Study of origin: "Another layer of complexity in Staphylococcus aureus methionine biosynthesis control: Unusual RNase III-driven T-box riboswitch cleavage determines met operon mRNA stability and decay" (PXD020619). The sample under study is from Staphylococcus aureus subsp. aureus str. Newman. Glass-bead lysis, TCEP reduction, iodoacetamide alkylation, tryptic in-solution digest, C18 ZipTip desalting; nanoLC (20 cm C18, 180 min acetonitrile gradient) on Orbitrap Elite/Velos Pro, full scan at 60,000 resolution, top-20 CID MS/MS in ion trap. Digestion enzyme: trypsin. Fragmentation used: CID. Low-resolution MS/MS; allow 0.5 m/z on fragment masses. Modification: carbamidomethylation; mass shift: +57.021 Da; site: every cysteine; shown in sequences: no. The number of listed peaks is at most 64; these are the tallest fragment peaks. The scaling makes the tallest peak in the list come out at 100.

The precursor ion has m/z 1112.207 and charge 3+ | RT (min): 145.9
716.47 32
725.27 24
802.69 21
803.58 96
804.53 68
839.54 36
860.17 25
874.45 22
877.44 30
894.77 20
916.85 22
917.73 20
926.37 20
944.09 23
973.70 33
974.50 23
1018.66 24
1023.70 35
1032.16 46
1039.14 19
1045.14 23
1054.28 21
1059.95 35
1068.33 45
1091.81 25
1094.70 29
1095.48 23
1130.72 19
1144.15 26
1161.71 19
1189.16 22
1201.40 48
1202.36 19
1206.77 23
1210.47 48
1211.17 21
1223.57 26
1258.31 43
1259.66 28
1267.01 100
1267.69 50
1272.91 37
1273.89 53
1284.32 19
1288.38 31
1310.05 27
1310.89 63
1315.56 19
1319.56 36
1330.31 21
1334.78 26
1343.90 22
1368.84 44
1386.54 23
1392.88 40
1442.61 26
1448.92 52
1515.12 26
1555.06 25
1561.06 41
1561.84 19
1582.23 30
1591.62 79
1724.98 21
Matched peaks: 716.47 = y6, 803.58 = y7, 926.37 = b17 2+, 1032.16 = b19 2+, 1130.72 = y10, 1210.47 = b23 2+, 1267.01 = b24 2+, 1272.91 = y12, 1448.92 = y27 2+
Likeliest peptide: NLNPDFTMGHSLGEYSSLVAADVLSFEDAVK[Label:13C(6)15N(2)] (strong, 90%)
PTMs: a heavy SILAC label on K31
Molecular formula: C141[13C]6H224N34[15N]2O50S
Theoretical neutral mass: 3333.5955 Da
Share of listed intensity explained: 21%